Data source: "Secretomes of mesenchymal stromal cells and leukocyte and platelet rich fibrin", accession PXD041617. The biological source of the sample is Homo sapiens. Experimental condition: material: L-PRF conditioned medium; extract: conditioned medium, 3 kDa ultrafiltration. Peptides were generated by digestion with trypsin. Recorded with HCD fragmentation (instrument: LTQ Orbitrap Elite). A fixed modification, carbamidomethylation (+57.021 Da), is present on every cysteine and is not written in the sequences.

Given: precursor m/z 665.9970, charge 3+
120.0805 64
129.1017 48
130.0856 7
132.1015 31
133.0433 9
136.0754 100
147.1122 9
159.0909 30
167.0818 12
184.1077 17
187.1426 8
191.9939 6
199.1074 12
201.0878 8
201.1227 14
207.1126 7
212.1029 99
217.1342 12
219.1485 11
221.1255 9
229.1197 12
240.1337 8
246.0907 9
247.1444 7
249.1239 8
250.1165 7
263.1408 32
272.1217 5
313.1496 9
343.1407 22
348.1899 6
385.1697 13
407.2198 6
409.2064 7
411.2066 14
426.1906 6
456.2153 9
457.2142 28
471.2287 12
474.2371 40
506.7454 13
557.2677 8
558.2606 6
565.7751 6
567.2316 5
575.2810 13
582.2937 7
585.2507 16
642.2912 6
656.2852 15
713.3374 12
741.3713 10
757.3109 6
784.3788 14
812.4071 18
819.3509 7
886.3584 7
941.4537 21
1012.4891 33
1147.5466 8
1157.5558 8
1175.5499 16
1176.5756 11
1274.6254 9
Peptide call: VEKPTADAEAYVFTPNMI
Reliability: high, 99%
PTMs: none
Theoretical neutral mass: 1994.9659 Da
Measured neutral mass: 1994.969 Da
Termini: one end was not made by the enzyme
Order taken from the database: V1-E2, K3-D7, P15-N16
Ion assignments: 120.0805 -> F immonium; 132.1015 -> y1; 136.0754 -> Y immonium; 184.1077 -> internal PN-CO; 199.1074 -> internal PT; 201.0878 -> internal AE; 201.1227 -> a2; 212.1029 -> internal PN; 219.1485 -> internal VF-CO; 221.1255 -> internal FT-CO; 229.1197 -> b2; 246.0907 -> internal NM; 247.1444 -> internal VF; 249.1239 -> internal FT; 263.1408 -> y2; 272.1217 -> internal AEA; 313.1496 -> internal TPN; 343.1407 -> internal PNM; 348.1899 -> internal VFT; 385.1697 -> internal PTAD; 457.2142 -> y4-NH3; 471.2287 -> b9²⁺; 474.2371 -> y4; 506.7454 -> b10²⁺; 557.2677 -> y5-H2O; 558.2606 -> y5-NH3; 575.2810 -> y5; 585.2507 -> internal PTADAE; 741.3713 -> b7; 812.4071 -> b8; 941.4537 -> b9; 1012.4891 -> b10; 1157.5558 -> b11-H2O; 1175.5499 -> b11; 1274.6254 -> b12